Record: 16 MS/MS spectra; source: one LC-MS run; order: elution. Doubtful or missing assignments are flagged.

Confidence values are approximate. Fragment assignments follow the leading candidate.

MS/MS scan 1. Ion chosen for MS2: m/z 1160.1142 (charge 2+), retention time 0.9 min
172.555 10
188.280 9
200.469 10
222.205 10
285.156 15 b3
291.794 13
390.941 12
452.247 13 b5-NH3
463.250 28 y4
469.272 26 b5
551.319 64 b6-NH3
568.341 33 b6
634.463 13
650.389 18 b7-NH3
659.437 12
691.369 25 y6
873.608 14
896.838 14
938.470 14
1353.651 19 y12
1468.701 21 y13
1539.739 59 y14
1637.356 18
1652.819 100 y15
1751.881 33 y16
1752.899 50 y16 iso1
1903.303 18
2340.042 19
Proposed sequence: GNLLAVVLADNSANLYDITSQK
Confidence: 0.90
Taxon: Helicobacter pylori | Order not fixed by the main ion series: G1-L3, L4-A5, N11-Y16, D17-I18, T19-K22

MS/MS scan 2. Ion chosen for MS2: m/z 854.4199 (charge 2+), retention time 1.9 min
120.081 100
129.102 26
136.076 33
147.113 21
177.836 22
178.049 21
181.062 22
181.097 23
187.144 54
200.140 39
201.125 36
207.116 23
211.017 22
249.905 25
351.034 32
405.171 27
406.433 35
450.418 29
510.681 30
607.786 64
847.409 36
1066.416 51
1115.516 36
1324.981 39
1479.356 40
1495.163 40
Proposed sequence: no reliable match

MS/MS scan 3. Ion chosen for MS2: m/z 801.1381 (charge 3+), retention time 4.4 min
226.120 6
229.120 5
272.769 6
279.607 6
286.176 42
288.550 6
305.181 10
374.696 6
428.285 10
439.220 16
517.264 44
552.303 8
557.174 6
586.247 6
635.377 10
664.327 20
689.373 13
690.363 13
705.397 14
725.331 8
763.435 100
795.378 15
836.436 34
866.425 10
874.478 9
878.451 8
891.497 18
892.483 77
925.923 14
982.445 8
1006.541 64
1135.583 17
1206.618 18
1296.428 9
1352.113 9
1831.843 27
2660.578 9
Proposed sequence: no confident match

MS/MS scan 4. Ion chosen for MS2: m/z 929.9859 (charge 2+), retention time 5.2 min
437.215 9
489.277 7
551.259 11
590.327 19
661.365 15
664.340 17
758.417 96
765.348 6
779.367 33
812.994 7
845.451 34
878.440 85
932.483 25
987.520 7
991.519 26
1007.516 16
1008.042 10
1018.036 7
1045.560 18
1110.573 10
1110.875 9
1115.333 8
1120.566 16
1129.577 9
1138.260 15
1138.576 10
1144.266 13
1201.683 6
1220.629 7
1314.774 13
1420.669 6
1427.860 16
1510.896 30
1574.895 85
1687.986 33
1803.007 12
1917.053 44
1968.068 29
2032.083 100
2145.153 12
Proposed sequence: unassigned

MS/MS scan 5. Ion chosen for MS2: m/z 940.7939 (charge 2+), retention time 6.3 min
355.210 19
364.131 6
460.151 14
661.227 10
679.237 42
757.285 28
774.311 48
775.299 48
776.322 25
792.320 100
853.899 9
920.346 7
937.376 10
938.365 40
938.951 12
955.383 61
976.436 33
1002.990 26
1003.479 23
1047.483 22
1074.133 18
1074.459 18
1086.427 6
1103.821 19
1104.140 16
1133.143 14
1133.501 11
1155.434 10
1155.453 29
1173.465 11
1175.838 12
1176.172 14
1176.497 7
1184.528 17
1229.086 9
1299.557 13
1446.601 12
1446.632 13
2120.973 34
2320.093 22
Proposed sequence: unassigned

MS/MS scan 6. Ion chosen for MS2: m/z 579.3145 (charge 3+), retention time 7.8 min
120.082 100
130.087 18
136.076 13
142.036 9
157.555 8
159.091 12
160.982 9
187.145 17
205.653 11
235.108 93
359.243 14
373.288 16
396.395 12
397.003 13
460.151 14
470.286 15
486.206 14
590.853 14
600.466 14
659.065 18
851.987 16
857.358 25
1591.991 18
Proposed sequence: unknown

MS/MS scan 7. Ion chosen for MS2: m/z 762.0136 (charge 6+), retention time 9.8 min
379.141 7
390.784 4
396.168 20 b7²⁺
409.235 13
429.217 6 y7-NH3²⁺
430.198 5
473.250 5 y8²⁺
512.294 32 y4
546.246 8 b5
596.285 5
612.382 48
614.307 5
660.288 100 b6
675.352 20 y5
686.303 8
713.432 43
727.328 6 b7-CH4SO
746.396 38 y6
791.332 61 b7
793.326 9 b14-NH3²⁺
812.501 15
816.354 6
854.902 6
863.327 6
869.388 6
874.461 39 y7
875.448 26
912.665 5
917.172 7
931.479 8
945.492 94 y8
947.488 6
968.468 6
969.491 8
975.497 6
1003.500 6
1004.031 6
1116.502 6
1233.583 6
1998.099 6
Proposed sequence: RM(+15.99)GNANMIDSMIHDGLWDAFNDYHMGITADNVAQAYHISR
Confidence: 0.60
Other contenders: other 0.40

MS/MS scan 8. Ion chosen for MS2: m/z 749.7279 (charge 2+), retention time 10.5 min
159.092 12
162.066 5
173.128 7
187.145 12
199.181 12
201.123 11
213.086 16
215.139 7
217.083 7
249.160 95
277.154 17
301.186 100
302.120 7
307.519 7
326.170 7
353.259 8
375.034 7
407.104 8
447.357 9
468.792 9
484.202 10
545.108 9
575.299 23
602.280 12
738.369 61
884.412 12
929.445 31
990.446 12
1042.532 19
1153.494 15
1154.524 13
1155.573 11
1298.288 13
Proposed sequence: unidentified

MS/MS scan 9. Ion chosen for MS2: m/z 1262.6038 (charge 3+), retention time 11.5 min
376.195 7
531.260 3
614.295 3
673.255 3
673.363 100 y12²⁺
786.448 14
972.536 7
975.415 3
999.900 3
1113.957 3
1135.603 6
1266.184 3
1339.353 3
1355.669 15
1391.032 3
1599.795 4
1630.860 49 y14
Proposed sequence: VETMGNNAKTETFERESAC(+57.02)VWSLHEFISALSNK
Confidence: 0.45
Other contenders: other 0.55

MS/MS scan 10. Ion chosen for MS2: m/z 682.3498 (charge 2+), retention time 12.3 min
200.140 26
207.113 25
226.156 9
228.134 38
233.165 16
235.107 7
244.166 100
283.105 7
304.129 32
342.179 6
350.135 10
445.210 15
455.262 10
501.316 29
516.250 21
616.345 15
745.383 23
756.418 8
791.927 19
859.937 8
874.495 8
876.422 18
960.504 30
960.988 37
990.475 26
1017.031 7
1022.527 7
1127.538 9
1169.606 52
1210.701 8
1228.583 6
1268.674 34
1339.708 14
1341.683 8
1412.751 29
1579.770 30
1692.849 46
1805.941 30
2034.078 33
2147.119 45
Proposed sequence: unassigned
Several fragments fit a peptide of similar m/z: GSSSFLNLNILTHLTHNMEDVLNR/4 at m/z 682.10, with y4 501.316, y5 616.345, y6 745.383, y7 876.422, y13 1579.770, y14 1692.849, y15 1805.941

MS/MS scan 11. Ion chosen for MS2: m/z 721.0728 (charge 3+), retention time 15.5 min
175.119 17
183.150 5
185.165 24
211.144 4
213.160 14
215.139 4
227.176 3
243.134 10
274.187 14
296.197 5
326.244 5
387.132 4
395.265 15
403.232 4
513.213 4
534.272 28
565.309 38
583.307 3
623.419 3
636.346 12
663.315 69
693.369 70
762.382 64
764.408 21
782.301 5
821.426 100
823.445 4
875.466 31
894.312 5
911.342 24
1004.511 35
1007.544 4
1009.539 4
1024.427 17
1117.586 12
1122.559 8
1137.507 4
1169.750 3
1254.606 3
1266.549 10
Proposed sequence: unidentified
Several fragments fit a peptide of similar m/z: LVLSLPLVAMDSVGAGAGSFVR/3 at m/z 720.40, with y1 175.119, b2 213.160, y2 274.187, b3 326.244, y5 565.309, y6 636.346, y7 693.369, y8 764.408, y9 821.426, y12 1122.559

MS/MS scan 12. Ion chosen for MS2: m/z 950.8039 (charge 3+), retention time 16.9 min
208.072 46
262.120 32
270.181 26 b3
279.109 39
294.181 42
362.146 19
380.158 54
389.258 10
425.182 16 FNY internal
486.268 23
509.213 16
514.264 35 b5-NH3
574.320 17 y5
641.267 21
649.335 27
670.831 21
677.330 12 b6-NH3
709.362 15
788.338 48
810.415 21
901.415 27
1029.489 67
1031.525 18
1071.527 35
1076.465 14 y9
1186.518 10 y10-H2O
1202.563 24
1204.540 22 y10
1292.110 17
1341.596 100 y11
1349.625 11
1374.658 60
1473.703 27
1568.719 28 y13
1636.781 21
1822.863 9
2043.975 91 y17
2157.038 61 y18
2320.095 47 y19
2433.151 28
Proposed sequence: VGIFNYITQFVNIHQEEEDENALK
Confidence: 0.90
Order not fixed by the main ion series: V1-I3, F4-N5, T8-V11, N12-I13, E16-D19, E20-K24

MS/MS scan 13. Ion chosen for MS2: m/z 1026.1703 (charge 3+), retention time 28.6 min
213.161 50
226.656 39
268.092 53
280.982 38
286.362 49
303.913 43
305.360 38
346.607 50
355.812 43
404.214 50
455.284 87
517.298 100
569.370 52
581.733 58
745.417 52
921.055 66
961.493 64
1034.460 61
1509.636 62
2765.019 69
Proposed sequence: not identified

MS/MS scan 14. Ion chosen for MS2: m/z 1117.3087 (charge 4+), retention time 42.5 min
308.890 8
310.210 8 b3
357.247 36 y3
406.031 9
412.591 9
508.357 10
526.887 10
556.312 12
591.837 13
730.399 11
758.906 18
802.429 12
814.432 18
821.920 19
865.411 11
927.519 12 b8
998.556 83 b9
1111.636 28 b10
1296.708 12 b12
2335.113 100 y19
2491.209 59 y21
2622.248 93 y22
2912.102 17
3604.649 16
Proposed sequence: IPVWVANFALANYGSGALMGVPAC(+57.02)DERDFEFANLYHIPIK
Confidence: 0.60
Other contenders: other 0.40

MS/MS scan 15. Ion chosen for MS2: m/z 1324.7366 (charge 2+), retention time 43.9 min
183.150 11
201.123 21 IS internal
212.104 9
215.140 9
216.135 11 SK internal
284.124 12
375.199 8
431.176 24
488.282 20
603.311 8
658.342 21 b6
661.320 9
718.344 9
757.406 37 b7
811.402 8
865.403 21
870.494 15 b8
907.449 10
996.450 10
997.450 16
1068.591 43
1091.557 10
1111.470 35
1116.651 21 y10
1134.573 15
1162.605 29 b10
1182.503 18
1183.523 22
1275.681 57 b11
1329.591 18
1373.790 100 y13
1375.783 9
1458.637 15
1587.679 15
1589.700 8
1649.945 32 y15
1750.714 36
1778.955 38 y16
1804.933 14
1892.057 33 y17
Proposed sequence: AISKEEVLEYIGSLSVLELSELVK
Confidence: 0.90
Taxon: Helicobacter pylori | Order not fixed by the main ion series: A1-E6, G12-L14, S15-K24

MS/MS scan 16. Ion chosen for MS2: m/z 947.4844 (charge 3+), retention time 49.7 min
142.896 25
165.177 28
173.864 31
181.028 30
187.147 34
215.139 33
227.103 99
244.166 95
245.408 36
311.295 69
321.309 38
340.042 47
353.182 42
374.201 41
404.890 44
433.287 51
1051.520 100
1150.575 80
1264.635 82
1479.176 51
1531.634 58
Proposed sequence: unknown

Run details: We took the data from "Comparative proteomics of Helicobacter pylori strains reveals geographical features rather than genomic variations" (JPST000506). Sample details: organism: Helicobacter pylori. The digesting enzyme was trypsin.